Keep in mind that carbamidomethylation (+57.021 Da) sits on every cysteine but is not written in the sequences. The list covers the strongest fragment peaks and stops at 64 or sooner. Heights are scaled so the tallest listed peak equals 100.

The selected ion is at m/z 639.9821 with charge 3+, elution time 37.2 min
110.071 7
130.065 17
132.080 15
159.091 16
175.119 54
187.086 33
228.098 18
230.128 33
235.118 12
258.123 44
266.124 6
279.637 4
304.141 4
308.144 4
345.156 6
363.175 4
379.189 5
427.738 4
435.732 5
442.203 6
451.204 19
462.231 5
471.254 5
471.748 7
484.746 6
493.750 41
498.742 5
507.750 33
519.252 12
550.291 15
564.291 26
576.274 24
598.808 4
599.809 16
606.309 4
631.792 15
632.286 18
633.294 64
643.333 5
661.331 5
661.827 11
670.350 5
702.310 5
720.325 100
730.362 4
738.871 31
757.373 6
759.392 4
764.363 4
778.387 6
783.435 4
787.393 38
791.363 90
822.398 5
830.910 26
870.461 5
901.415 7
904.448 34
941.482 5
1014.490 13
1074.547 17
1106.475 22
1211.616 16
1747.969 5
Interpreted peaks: y1 +R = 175.12 | y4 +TAD = 462.23 | y5 +G = 519.25 | y6 +G = 576.27 | y7 +G = 633.29 | y8 +S = 720.33 | y9 +A = 791.36 | y10 +L = 904.45 | y12 +GL = 1074.55 | y13 +H = 1211.62 | y13²⁺ = 606.31 | y15²⁺ +HQ = 738.87 | y16²⁺ +P = 787.39 | y17²⁺ +S = 830.91 | b2 +AW = 258.12 | b3 +S = 345.16 | b4 +P = 442.20 | b8²⁺ = 451.20 | b9 +L = 1014.49 | b9²⁺ = 507.75 | b10²⁺ +L = 564.29 | b11²⁺ +A = 599.81 | y6-H2O²⁺ = 279.64 | y7-H2O²⁺ = 308.14 | y8-H2O = 702.31 | y14-H2O²⁺ = 661.33 | y14-NH3²⁺ = 661.83 | y15-NH3²⁺ = 730.36 | y16-H2O²⁺ = 778.39 | y17-NH3²⁺ = 822.40 | b9-H2O²⁺ = 498.74 | a2 = 230.13 | int. PH = 235.12 | int. HQ = 266.12 | int. PHQ = 363.18 | H immonium = 110.07 | W immonium = 159.09
Interpretation: AWSPHQHGLLASGGGTADR
ID confidence: very high, 99%
Elemental formula: C82H124N28O26
Precursor error: +0.2 ppm
Explained intensity: 74%
Bonds covered: 14 of 18
Organism: Homo sapiens
Residues the ladder does not order: A1-W2, H5-Q6, T16-D18

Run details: Sample species: Homo sapiens. Fragmentation mode: HCD.